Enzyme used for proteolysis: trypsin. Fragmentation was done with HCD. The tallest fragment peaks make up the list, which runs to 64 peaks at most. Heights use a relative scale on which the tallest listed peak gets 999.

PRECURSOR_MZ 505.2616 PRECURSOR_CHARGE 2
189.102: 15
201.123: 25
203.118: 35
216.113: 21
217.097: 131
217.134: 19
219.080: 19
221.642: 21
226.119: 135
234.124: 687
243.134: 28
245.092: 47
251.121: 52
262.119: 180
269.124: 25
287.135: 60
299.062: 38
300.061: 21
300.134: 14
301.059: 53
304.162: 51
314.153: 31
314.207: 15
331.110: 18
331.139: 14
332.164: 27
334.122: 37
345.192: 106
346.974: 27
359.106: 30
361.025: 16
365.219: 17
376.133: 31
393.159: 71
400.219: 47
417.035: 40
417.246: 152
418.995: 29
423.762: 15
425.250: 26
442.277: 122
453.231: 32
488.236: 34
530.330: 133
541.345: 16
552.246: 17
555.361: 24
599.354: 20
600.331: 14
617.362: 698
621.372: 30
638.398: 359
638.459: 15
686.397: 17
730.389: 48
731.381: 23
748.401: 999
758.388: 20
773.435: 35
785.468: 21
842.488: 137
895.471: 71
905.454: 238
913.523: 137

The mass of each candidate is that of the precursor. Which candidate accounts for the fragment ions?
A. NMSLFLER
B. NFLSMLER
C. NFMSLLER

(C)

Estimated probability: 99%
Fragment assignments: 304.162 is y2, 417.246 is y3, 530.330 is y4, 617.362 is y5, 748.401 is y6, 895.471 is y7, 262.119 is b2, 393.159 is b3, 287.135 is y2-NH3, 400.219 is y3-NH3, 599.354 is y5-H2O, 600.331 is y5-NH3, 730.389 is y6-H2O, 731.381 is y6-NH3, 245.092 is b2-NH3, 376.133 is b3-NH3, 234.124 is a2, 201.123 is SL internal, 219.080 is MS internal, 243.134 is LE internal, 314.153 is MSL-H2O internal, 314.207 is SLL internal, 332.164 is MSL internal